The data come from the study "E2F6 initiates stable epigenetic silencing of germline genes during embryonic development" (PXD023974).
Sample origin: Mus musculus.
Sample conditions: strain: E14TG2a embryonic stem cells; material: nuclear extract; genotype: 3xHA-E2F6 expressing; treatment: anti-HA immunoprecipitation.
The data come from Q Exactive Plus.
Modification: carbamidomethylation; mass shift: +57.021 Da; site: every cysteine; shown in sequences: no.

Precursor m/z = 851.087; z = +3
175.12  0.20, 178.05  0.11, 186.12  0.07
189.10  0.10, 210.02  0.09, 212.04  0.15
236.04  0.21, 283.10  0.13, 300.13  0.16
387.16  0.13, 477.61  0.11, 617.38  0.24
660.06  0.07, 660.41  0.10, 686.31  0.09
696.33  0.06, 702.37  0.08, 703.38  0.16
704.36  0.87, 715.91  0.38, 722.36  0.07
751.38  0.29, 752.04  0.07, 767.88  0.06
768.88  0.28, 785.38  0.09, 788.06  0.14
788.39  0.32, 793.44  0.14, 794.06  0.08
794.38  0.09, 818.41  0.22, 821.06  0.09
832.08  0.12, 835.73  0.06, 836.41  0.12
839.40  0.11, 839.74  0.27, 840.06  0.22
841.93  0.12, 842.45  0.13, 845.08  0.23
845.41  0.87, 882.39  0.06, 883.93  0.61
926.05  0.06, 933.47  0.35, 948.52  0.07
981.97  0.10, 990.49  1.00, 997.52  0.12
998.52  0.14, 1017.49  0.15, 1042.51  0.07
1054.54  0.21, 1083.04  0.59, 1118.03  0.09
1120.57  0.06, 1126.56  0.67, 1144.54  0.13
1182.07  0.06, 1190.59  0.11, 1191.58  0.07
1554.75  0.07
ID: GNQSGKNVMVEPHRHEGVFICR, 99%
Calculated mass: 2550.2332 Da
Intensity explained: 65%
Bond coverage: 15 of 21
Order not fixed by the main ion series: P12-R14, G17-C21
Peak assignments:
175.12  0.20 <y_1>, 178.05  0.11 <n/a>, 186.12  0.07 <internal-GK>
189.10  0.10 <n/a>, 210.02  0.09 <n/a>, 212.04  0.15 <n/a>
236.04  0.21 <n/a>, 283.10  0.13 <b_3-17>, 300.13  0.16 <b_3>
387.16  0.13 <b_4>, 477.61  0.11 <n/a>, 617.38  0.24 <n/a>
660.06  0.07 <n/a>, 660.41  0.10 <n/a>, 686.31  0.09 <b_7>
696.33  0.06 <n/a>, 702.37  0.08 <n/a>, 703.38  0.16 <n/a>
704.36  0.87 <y_11^2>, 715.91  0.38 <n/a>, 722.36  0.07 <n/a>
751.38  0.29 <y_6>, 752.04  0.07 <n/a>, 767.88  0.06 <b_14^2>
768.88  0.28 <y_12^2>, 785.38  0.09 <n/a>, 788.06  0.14 <n/a>
788.39  0.32 <n/a>, 793.44  0.14 <n/a>, 794.06  0.08 <y_20^3>
794.38  0.09 <y_20^3 M+1>, 818.41  0.22 <y_13^2>, 821.06  0.09 <n/a>
832.08  0.12 <y_21^3>, 835.73  0.06 <n/a>, 836.41  0.12 <b_15^2>
839.40  0.11 <n/a>, 839.74  0.27 <n/a>, 840.06  0.22 <n/a>
841.93  0.12 <n/a>, 842.45  0.13 <n/a>, 845.08  0.23 <p-18^3>
845.41  0.87 <p-17^3>, 882.39  0.06 <n/a>, 883.93  0.61 <y_14^2>
926.05  0.06 <n/a>, 933.47  0.35 <y_15^2>, 948.52  0.07 <n/a>
981.97  0.10 <y_16-17^2>, 990.49  1.00 <y_16^2>, 997.52  0.12 <n/a>
998.52  0.14 <n/a>, 1017.49  0.15 <y_8>, 1042.51  0.07 <n/a>
1054.54  0.21 <y_17^2>, 1083.04  0.59 <y_18^2>, 1118.03  0.09 <y_19-17^2>
1120.57  0.06 <n/a>, 1126.56  0.67 <y_19^2>, 1144.54  0.13 <b_11>
1182.07  0.06 <y_20-17^2>, 1190.59  0.11 <y_20^2>, 1191.58  0.07 <n/a>
1554.75  0.07 <n/a>